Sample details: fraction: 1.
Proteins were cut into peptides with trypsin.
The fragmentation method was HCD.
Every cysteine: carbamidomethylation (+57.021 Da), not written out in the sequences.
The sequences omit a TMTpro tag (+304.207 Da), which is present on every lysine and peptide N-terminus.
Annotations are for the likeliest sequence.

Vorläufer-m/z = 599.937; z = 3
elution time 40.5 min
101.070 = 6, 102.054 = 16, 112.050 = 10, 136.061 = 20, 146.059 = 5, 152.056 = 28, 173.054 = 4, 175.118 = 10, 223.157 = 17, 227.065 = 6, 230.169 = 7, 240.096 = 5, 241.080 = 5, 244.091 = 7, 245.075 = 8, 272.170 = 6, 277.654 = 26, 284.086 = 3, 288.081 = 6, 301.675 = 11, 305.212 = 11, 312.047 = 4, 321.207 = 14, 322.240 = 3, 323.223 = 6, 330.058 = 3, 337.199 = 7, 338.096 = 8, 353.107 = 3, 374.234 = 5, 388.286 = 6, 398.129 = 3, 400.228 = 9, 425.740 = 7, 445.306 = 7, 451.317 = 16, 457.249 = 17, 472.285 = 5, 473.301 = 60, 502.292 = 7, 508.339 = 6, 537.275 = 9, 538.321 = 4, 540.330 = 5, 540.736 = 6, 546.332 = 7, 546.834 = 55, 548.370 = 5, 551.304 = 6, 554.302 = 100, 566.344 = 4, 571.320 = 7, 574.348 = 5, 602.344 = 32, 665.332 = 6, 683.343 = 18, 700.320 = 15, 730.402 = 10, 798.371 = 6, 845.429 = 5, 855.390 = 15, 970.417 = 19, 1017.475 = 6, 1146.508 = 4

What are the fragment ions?
175.118	y1
400.228	y3
457.249	y4
554.302	y5
277.654	y5(2+)
683.343	y6
798.371	y7
855.390	y8
970.417	y9
700.320	b3
537.275	y5-NH3
665.332	y6-H2O
540.736	y10-H2O(2+)
473.301	b2-H3PO4
602.344	b3-H3PO4
730.402	b4-H3PO4
845.429	b5-H3PO4
1017.475	b7-H3PO4
1146.508	b8-H3PO4
173.054	internal DG
227.065	internal DE-H2O
244.091	internal QD
245.075	internal DE
288.081	internal DGD
101.070	Q immonium
102.054	E immonium
305.212	whole tag

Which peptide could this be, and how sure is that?
S[+79.9663]VEQDGDEPGPQR
Estimated probability: 0.99

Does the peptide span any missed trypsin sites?
Count: 0.

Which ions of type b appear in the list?
b3.